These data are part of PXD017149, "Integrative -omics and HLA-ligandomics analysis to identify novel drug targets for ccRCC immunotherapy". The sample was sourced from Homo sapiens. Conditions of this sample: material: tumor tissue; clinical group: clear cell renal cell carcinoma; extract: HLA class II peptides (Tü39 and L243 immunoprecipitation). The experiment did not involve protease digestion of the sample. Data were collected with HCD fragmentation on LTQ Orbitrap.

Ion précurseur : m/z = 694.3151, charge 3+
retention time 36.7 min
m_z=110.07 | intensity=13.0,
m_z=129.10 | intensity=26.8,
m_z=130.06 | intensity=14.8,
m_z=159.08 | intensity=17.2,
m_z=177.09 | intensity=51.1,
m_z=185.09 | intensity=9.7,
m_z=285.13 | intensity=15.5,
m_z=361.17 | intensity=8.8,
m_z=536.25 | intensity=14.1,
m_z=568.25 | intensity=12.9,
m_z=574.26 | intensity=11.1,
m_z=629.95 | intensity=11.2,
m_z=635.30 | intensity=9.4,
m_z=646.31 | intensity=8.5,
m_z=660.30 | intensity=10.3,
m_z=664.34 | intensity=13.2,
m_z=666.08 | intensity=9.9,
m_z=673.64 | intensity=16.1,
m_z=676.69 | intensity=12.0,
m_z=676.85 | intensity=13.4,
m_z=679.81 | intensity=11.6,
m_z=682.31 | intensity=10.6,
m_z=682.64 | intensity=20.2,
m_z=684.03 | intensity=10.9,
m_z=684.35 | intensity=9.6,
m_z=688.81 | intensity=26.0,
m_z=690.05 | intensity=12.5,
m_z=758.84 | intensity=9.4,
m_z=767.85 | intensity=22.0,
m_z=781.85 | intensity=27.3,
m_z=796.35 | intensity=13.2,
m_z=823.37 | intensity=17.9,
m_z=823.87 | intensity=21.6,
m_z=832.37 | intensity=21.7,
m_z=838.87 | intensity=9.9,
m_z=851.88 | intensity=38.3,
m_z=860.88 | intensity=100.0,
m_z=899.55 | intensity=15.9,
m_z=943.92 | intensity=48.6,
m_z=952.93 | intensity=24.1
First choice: (-17.03)-QVSTHKQSESSHGWTGPSTG
Confidence: high
Modifications: cyclisation to pyroglutamate on the N-terminus; Cleavages seen: 8 of 19; Protein match: Filaggrin (FLG, P20930); Residues: 796-815; Taxon: Homo sapiens; Neutral mass: 2079.923 Da
Peak annotations: y2+ 177.09, y4+ 361.17, b5+ 536.25, b6+ 664.34, b12++ 660.30, b13++ 688.81, b14++ 781.85, b15++ 832.37, b16++ 860.88, b18++ 952.93, y2-H2O+ 159.08, b13-H2O++ 679.81, b15-H2O++ 823.37, b16-H2O++ 851.88, b18-H2O++ 943.92, int(PS) 185.09, H immonium 110.07, b15-H2O++ iso1 823.87